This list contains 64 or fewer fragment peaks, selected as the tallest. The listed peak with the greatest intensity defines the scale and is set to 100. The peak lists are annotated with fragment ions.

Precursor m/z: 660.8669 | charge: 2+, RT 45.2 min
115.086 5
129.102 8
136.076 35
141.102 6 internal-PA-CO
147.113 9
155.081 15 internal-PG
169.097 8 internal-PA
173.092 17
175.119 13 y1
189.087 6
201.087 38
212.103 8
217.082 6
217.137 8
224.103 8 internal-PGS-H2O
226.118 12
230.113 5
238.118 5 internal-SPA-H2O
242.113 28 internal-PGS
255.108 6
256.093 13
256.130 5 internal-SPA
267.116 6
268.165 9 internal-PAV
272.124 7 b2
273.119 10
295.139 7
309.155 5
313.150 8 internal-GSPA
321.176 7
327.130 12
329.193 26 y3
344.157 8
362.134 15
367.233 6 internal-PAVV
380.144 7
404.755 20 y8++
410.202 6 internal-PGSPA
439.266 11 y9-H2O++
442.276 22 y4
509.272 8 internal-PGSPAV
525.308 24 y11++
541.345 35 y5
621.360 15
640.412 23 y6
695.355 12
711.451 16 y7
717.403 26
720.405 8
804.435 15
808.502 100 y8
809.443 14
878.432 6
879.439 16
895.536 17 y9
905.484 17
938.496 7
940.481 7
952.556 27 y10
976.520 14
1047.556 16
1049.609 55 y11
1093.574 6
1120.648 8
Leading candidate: [+43.0058]-EVPGSPAVVLPGR (confident)
Modifications: carbamylation on the N-terminus
Precursor error: -0.4 ppm
Backbone bonds with an ion: 10 of 12
Protein: Protein crumbs homolog 2 (CRB2, Q5IJ48)
Order taken from the database: E1-V2, P11-G12

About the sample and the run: Biological source: Homo sapiens. The sample: clinical group: histologically normal; time: adult; material: retina; extract: basic reversed-phase peptide fractionation; method: basic reversed-phase fractionation, LTQ Orbitrap Elite; fraction: 05. Precursor fragmentation: HCD.